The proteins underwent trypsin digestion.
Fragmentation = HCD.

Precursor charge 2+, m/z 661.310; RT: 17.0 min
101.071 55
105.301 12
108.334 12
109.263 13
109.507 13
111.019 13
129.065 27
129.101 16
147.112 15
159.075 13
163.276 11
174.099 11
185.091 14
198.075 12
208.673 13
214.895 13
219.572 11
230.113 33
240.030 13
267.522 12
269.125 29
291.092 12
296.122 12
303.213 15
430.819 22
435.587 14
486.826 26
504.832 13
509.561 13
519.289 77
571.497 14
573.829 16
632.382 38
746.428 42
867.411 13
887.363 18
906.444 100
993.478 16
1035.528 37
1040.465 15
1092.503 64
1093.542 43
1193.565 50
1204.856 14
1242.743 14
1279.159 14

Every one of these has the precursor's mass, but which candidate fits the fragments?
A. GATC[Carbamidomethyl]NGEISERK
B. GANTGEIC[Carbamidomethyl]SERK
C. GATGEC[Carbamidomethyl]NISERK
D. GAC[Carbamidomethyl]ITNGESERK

C.

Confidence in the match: confident
Annotated peaks: 147.112 -> y1, 303.213 -> y2, 519.289 -> y4, 632.382 -> y5, 746.428 -> y6, 906.444 -> y7, 1092.503 -> y9, 1193.565 -> y10, 129.065 -> b2, 230.113 -> b3, 129.101 -> y1-H2O, 269.125 -> b4-H2O, 101.071 -> a2, 159.075 -> int(TG)